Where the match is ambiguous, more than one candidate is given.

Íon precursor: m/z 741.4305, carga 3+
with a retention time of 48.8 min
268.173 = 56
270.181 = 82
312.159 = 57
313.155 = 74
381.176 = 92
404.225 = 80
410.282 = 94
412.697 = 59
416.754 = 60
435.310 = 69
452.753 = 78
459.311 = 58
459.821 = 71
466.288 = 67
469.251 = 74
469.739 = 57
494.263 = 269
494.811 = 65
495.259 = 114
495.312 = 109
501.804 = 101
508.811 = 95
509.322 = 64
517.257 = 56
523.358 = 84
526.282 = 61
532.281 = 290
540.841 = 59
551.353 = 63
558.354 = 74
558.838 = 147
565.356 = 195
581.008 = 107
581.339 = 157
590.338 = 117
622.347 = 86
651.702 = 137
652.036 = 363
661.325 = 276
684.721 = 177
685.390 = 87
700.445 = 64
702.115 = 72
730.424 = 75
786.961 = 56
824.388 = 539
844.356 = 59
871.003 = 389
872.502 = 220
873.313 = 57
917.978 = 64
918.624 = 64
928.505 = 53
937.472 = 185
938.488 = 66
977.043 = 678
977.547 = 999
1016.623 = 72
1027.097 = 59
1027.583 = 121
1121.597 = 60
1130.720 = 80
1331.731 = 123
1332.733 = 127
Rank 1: AVVPDPALKPLALLYEQAASR [strong, 90%]
Chemical formula: C102H168N26O29; Mass error: +10.2 ppm; Intensity explained: 53%; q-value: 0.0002; Precursor neutral mass: 2221.270 Da
Matched peaks:
268.173 = 56 <unassigned>
270.181 = 82 <b3>
312.159 = 57 <unassigned>
313.155 = 74 <unassigned>
381.176 = 92 <PDPA internal>
404.225 = 80 <y4>
410.282 = 94 <unassigned>
412.697 = 59 <y7^2>
416.754 = 60 <unassigned>
435.310 = 69 <unassigned>
452.753 = 78 <unassigned>
459.311 = 58 <unassigned>
459.821 = 71 <unassigned>
466.288 = 67 <unassigned>
469.251 = 74 <unassigned>
469.739 = 57 <unassigned>
494.263 = 269 <PDPAL internal>
494.811 = 65 <unassigned>
495.259 = 114 <unassigned>
495.312 = 109 <unassigned>
501.804 = 101 <unassigned>
508.811 = 95 <unassigned>
509.322 = 64 <unassigned>
517.257 = 56 <unassigned>
523.358 = 84 <unassigned>
526.282 = 61 <unassigned>
532.281 = 290 <y5>
540.841 = 59 <unassigned>
551.353 = 63 <unassigned>
558.354 = 74 <unassigned>
558.838 = 147 <unassigned>
565.356 = 195 <unassigned>
581.008 = 107 <unassigned>
581.339 = 157 <unassigned>
590.338 = 117 <unassigned>
622.347 = 86 <unassigned>
651.702 = 137 <y18^3>
652.036 = 363 <unassigned>
661.325 = 276 <y6>
684.721 = 177 <y19^3>
685.390 = 87 <unassigned>
700.445 = 64 <unassigned>
702.115 = 72 <unassigned>
730.424 = 75 <unassigned>
786.961 = 56 <y14^2>
824.388 = 539 <y7>
844.356 = 59 <unassigned>
871.003 = 389 <y16^2>
872.502 = 220 <unassigned>
873.313 = 57 <unassigned>
917.978 = 64 <unassigned>
918.624 = 64 <unassigned>
928.505 = 53 <unassigned>
937.472 = 185 <y8>
938.488 = 66 <unassigned>
977.043 = 678 <y18^2>
977.547 = 999 <y18^2 iso1>
1016.623 = 72 <unassigned>
1027.097 = 59 <unassigned>
1027.583 = 121 <unassigned>
1121.597 = 60 <y10>
1130.720 = 80 <unassigned>
1331.731 = 123 <y12>
1332.733 = 127 <y12 iso1>

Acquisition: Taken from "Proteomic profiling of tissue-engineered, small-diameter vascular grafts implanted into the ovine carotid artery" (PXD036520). Species of origin: Ovis aries. Proteomic profiling of biodegradable small-diameter tissue-engineered vascular grafts explanted from the sheep carotid artery after long-term implantation, to find molecular signatures of graft remodelling or failure. Grafts are compared with intact contralateral carotid arteries from the same animals. Digested with trypsin. MS used: timsTOF Pro.